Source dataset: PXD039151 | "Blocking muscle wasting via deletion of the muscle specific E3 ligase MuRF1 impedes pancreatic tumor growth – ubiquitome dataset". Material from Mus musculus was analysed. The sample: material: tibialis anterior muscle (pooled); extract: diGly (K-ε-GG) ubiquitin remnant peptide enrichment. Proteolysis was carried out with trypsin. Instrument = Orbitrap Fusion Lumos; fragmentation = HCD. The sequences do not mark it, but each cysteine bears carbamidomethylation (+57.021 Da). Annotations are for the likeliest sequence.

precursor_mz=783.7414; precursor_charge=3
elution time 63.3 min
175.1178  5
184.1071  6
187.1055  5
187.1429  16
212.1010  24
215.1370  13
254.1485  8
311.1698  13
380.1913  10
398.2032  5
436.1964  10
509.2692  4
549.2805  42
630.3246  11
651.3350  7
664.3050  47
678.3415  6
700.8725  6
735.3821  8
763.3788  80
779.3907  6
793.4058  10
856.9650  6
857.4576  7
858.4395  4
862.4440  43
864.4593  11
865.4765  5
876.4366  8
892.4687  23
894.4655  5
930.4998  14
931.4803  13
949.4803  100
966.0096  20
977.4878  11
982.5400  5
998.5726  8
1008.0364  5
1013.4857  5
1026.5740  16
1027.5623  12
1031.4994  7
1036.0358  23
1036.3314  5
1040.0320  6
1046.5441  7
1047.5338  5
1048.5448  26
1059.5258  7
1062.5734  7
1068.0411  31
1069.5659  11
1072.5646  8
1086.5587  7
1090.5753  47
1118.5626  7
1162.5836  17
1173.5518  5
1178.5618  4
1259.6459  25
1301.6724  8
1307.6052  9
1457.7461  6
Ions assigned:
y1: 175.1178
y3: 436.1964
y4: 549.2805
y5: 664.3050
y6: 763.3788
y7: 862.4440
y8: 949.4803
y9: 1048.5448
y10: 1162.5836
y11: 1259.6459
y11^2: 630.3246
y13: 1457.7461
y15^2: 856.9650
y16^2: 930.4998
y17^2: 966.0096
y19^2: 1068.0411
y20^2: 1118.5626
b2: 215.1370
b7: 793.4058
b8: 892.4687
b10: 1090.5753
b12: 1301.6724
b12^2: 651.3350
b13^2: 700.8725
b19^2: 1008.0364
y8-H2O: 931.4803
y19-CH4SO^2: 1036.0358
y19-NH3^2: 1059.5258
y20-CH4SO^2: 1086.5587
b3-H2O: 254.1485
b10-CH4SO: 1026.5740
b10-H2O: 1072.5646
b14-H2O^2: 735.3821
a2: 187.1429
a10: 1062.5734
internal PN-CO: 184.1071
internal PN: 212.1010
internal PNV: 311.1698
internal PNVS: 398.2032
internal PTPNV: 509.2692
Call: LTGM(ox)AFRVPTPNVSVVDLTCR
Certainty: 99%
Modifications: oxidation on M4; Theoretical neutral mass: 2348.1981 Da; Precursor error: +1.8 ppm; Explained intensity: 82%; Bond coverage: 18 of 20; Neutral mass: 2348.202 Da